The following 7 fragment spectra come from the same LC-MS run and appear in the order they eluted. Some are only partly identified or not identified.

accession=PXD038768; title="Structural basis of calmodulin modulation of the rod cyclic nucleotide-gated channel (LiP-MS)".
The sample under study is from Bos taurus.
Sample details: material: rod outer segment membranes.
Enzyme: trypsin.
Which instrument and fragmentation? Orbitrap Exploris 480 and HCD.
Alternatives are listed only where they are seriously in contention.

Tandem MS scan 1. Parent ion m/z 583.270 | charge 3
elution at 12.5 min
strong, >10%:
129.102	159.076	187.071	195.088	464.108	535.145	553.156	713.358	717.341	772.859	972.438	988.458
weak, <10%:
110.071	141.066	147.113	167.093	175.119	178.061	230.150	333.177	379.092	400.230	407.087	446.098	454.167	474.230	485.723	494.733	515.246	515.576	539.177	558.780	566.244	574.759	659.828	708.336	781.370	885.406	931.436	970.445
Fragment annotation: 159.08 -> a2 | 129.10 -> y1-H2O | 988.46 -> y8 | 187.07 -> b2 | 717.34 -> y12++ | 772.86 -> y13-NH3++ | 167.09 -> y3++ | 659.83 -> y11++ | 485.72 -> y8-H2O++ | 494.73 -> y8++ | 147.11 -> y1 | 781.37 -> y13++ | 558.78 -> y9++ | 970.45 -> y8-H2O | 333.18 -> y3 | 708.34 -> y12-H2O++
Sequence: DAQDTTKPEDK(+57.02)EGEK
How sure: speculative
Could also be: DAQDTTKPED(+57.02)KEGEK, speculative; DAQDTTKPE(+57.02)DKEGEK, speculative; DAQDTTKPEDKE(+57.02)GEK, speculative
Measured neutral mass: 1746.788 Da

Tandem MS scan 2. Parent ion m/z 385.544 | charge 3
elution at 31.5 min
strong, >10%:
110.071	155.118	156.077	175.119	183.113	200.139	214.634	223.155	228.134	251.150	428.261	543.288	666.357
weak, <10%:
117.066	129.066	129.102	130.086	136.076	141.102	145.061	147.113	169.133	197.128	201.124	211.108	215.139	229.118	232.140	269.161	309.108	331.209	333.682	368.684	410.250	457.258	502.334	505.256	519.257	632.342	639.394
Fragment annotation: 200.14 -> y2-H2O | 110.07 -> H immonium | 129.10 -> y1-H2O | 147.11 -> y1 | 201.12 -> y2-NH3 | 130.09 -> y1-NH3 | 117.07 -> a2 | 145.06 -> b2 | 457.26 -> y9++
Sequence: SGPGTHLTVSAK
How sure: speculative
Measured neutral mass: 1153.610 Da

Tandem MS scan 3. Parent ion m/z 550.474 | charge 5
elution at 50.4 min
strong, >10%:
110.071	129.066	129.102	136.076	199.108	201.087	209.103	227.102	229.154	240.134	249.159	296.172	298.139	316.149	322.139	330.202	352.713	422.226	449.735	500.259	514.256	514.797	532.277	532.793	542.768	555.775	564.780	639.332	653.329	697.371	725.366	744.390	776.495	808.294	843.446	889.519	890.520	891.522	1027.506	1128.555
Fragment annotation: 564.78 -> b12++ | 514.26 -> b11++ | 555.78 -> b12-H2O++ | 110.07 -> H immonium | 1128.56 -> b12 | 744.39 -> b8 | 725.37 -> internal PPKEC(+57.02)L | 449.74 -> b10++ | 316.15 -> y3 | 129.07 -> b2 | 298.14 -> y3-H2O | 1027.51 -> b11 | 201.09 -> y2-H2O
Sequence: GAGPHRPAPGETPPEEKPPKEC(+57.02)LPEA
How sure: tentative
Measured neutral mass: 2747.334 Da

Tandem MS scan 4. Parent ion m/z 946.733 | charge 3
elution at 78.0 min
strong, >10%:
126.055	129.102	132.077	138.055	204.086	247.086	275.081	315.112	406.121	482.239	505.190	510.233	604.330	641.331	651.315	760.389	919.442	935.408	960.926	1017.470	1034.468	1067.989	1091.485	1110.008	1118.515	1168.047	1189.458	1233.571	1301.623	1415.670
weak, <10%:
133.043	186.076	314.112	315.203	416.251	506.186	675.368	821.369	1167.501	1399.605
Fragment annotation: 275.08 -> b2 | 406.12 -> b3 | 1118.52 -> y21-H3PO4++ | 1301.62 -> y13-H3PO4 | 1091.49 -> y11-H3PO4 | 1168.05 -> y22-H3PO4++ | 1233.57 -> y23-H3PO4++ | 960.93 -> y18-H3PO4++ | 129.10 -> y1-H2O | 1017.47 -> y19-H3PO4++ | 1067.99 -> y20-H3PO4++ | 505.19 -> b4 | 651.32 -> y13-H3PO4++ | 1415.67 -> y14-H3PO4 | 1189.46 -> y11 | 1034.47 -> y10-H3PO4 | 919.44 -> y9-H3PO4 | 247.09 -> a2 | 604.33 -> y6-H3PO4 | 506.19 -> internal C(+57.02)C(+57.02)GK | 1399.61 -> y13 | 314.11 -> y2 | 133.04 -> C(cam) immonium | 821.37 -> y15++ | 315.20 -> y3-H3PO4 | 416.25 -> y4-H3PO4 | 1167.50 -> y21++ | 675.37 -> y7-H3PO4
Sequence: NC(+57.02)MVTTLC(+57.02)C(+57.02)GKNPLGDDEASTTVS(+79.97)K
How sure: good
PTMs: carbamidomethylation on C2, carbamidomethylation on C8, carbamidomethylation on C9 and phosphorylation on S24 | Monoisotopic mass: 2837.1741 Da | Measured neutral mass: 2837.177 Da

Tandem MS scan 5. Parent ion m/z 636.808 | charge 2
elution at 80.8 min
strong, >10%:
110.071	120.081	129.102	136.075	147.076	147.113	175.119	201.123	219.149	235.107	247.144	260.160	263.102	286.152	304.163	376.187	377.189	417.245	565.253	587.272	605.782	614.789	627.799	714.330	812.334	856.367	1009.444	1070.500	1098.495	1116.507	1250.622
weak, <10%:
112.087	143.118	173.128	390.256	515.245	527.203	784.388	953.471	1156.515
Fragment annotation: 175.12 -> y1 | 120.08 -> F immonium | 856.37 -> b7 | 417.25 -> y3 | 219.15 -> a2 | 1098.50 -> b9 | 1070.50 -> a9 | 627.80 -> prec-H2O++ | 304.16 -> y2 | 247.14 -> b2 | 1009.44 -> y8-NH3 | 376.19 -> b3 | 286.15 -> y2-H2O | 587.27 -> y9++ | 112.09 -> R-NH3 immonium | 515.25 -> y4-NH3 | 1156.52 -> y9-NH3
Sequence: VFEELTDIER, carrying a sodium ion in place of a proton (+21.982 Da) at an undetermined site
How sure: good
Measured neutral mass: 1271.601 Da

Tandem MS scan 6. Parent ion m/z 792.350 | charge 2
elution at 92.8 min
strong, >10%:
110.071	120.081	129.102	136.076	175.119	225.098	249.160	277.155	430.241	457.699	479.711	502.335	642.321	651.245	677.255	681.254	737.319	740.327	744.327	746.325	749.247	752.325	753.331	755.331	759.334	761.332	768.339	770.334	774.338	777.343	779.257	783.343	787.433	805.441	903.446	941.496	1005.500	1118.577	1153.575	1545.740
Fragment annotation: 783.34 -> prec-H2O++ | 175.12 -> y1 | 136.08 -> Y immonium | 249.16 -> a2 | 805.44 -> y7 | 120.08 -> F immonium | 277.16 -> b2 | 779.26 -> b6 | 502.34 -> y4 | 903.45 -> y8-NH3 | 787.43 -> y7-H2O
Sequence: YLFSDDSSELTIR, carrying a calcium ion in place of two protons (+37.947 Da) at an undetermined site
How sure: tentative
Measured neutral mass: 1582.685 Da

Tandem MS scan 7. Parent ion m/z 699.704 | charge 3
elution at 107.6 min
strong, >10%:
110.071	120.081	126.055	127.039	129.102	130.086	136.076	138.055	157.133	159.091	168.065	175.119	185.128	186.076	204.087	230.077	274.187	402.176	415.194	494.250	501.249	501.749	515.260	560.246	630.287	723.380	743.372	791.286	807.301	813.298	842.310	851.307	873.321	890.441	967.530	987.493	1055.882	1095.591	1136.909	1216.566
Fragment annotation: 110.07 -> H immonium | 1095.59 -> y10 | 967.53 -> y8 | 175.12 -> y1
Sequence: TTTNVLGDSLGAGIVEH(+57.02)LSR
How sure: speculative
Could also be: ALARLSASPGWEDGQGARVR, speculative
Measured neutral mass: 2096.090 Da